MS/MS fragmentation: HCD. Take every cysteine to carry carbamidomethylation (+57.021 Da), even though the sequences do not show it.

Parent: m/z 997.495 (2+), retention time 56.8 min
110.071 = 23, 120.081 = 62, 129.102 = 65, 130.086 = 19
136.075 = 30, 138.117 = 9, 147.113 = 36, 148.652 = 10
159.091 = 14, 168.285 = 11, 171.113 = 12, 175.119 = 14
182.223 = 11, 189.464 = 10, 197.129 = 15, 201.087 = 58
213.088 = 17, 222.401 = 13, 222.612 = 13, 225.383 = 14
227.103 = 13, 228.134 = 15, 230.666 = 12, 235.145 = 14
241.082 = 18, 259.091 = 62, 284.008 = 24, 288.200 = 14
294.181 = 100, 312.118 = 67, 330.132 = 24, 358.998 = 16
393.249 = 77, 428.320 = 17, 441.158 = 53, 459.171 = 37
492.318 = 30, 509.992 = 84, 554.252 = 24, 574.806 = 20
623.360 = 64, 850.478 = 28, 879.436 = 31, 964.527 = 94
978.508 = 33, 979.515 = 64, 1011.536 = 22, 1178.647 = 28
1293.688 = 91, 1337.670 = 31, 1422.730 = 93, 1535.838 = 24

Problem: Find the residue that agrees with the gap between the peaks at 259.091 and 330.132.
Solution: Gap: 71.041 | Match: alanine (A) | Residue mass: 71.037

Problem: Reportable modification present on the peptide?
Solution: No modification to report.

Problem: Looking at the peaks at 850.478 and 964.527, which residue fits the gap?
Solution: Here the gap is 114.049, a match for asparagine (N) with its residue mass of 114.043.

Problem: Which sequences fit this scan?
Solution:
* EEAELEDTLNQVMVVFK, high

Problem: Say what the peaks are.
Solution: 294.181: y2 | 964.527: y8 | 1422.730: y12 | 1293.688: y11 | 393.249: y3 | 312.118: b3-H2O | 129.102: y1-H2O | 623.360: y5 | 259.091: b2 | 120.081: imm F | 201.087: int EA | 441.158: b4-H2O | 459.171: b4 | 147.113: y1 | 492.318: y4 | 850.478: y7 | 1178.647: y10 | 330.132: b3 | 554.252: b5-H2O | 130.086: y1-NH3 | 241.082: b2-H2O | 228.134: int LN

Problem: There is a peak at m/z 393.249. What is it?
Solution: m/z 393.249 is identified as y3, representing the last 3 residues (VFK), charge 1+.